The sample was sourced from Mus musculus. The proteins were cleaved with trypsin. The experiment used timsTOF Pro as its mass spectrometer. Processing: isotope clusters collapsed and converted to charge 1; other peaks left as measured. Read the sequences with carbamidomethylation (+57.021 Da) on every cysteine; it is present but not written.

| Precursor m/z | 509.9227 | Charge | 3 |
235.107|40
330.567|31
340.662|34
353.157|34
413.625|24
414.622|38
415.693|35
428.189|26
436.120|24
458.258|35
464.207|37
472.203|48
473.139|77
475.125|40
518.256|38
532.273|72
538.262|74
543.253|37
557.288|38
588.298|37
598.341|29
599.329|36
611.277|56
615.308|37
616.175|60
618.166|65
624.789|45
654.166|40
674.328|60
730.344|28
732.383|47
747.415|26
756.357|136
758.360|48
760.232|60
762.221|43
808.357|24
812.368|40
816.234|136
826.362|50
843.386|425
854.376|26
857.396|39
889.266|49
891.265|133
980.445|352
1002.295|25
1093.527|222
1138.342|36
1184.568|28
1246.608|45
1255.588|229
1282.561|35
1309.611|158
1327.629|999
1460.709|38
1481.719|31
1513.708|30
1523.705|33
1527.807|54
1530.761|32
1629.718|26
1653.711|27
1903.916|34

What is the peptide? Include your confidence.
* SLAYIHSQGVCHR (near certain)

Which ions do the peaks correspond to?
- 235.107: internal AY
- 353.157: internal HSQ
- 472.203: y3
- 538.262: y9-H2O^2
- 756.357: y6
- 826.362: y7-NH3
- 843.386: y7
- 980.445: y8
- 1093.527: y9
- 1309.611: y11-H2O
- 1327.629: y11